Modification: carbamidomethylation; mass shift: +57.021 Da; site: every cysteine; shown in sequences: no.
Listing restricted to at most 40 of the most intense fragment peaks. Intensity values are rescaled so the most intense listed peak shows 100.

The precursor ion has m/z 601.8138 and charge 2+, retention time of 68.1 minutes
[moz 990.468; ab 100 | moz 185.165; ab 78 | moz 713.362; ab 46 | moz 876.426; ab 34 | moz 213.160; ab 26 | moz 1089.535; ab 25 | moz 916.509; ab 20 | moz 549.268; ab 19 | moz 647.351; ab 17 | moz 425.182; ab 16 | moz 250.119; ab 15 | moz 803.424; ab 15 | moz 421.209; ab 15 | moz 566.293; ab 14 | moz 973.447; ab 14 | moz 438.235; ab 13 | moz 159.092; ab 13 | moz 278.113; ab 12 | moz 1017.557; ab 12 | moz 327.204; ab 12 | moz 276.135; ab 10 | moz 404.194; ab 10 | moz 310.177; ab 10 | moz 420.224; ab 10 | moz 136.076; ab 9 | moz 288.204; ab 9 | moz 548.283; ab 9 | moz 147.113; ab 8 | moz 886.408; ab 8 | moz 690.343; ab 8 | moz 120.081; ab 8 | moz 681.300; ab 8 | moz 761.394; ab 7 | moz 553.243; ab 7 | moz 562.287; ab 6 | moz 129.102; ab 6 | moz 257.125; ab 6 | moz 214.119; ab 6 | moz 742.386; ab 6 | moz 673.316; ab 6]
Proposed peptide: IVNYFQQYK (firm)
Explained intensity: 80%
Bonds covered: 8 of 8
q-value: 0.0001
Source protein: Hemocyanin C-terminal domain-containing protein (g.21748, A0A1B6F5E8)
Measured neutral mass: 1201.613 Da
Order not shown by the fragments: none
Ion assignments: 120.081 [imm(F)], 129.102 [y1-18], 136.076 [imm(Y)], 147.113 [y1], 185.165 [a2], 213.160 [b2], 214.119 [int VN], 250.119 [int NY-28], 257.125 [int QQ], 276.135 [int FQ], 278.113 [int NY], 310.177 [y2], 327.204 [b3], 404.194 [int FQQ], 420.224 [y3-18], 421.209 [y3-17], 425.182 [int NYF], 438.235 [y3], 548.283 [y4-18], 549.268 [y4-17], 553.243 [int NYFQ], 566.293 [y4], 713.362 [y5], 876.426 [y6], 973.447 [y7-17], 990.468 [y7], 1089.535 [y8]

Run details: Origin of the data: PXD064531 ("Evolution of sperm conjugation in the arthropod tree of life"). The proteins were cleaved with trypsin. Recorded on Orbitrap Fusion Lumos.